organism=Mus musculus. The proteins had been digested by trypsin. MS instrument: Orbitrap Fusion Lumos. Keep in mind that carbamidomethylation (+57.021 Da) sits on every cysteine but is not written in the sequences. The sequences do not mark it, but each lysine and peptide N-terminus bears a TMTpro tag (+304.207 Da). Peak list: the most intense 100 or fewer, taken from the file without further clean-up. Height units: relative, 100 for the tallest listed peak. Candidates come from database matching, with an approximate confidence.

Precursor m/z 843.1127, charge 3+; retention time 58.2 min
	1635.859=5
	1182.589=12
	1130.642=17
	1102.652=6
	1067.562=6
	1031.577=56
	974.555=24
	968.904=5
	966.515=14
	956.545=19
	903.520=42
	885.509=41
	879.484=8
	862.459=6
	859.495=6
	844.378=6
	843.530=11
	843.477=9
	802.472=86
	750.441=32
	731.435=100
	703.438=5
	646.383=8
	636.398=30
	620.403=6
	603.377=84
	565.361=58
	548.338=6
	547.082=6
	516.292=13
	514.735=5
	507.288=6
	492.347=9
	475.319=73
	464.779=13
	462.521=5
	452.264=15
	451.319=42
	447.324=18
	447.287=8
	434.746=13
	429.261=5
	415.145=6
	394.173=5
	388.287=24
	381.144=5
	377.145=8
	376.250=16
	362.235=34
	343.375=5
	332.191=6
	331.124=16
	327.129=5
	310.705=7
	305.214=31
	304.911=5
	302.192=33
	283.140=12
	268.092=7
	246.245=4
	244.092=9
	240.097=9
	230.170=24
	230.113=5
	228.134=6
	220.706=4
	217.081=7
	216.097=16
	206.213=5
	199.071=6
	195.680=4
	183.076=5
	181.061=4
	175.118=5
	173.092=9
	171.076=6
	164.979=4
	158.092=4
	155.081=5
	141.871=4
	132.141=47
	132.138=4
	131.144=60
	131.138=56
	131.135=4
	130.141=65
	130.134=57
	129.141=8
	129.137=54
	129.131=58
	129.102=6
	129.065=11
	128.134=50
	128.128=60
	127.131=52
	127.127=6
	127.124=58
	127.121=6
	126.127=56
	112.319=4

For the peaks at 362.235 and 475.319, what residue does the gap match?
The step is 113.084; leucine or isoleucine (L/I) has residue mass 113.084 and matches it.

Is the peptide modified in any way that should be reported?
The answer is no.

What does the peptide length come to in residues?
Residues: 19.

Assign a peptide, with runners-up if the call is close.
  GIQQATAGVSQDTSENANK (99%)

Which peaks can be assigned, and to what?
mz,ion
126.127,reporter
127.121,reporter
127.124,reporter
127.127,reporter
127.131,reporter
128.128,reporter
128.134,reporter
129.065,int(AG)
129.131,reporter
129.137,reporter
129.141,reporter
130.134,reporter
130.141,reporter
131.135,reporter
131.138,reporter
131.144,reporter
132.138,reporter
132.141,reporter
155.081,int(AT-H2O)
173.092,int(AT)
199.071,int(DT-H2O)
216.097,int(SQ)
217.081,int(DT)
228.134,int(AGV)
230.113,int(TAG)
244.092,int(QD)
305.214,intact tag
331.124,int(SQD)
362.235,b1
447.324,a2
451.319,y1
475.319,b2
548.338,y2-NH3
565.361,y2
603.377,b3
636.398,y3
703.438,a4
731.435,b4
750.441,y4
802.472,b5
862.459,y5-NH3
879.484,y5
885.509,b6-H2O
903.520,b6
956.545,b7-H2O
966.515,y6
974.555,b7
1031.577,b8
1067.562,y7
1102.652,a9
1130.642,b9
1182.589,y8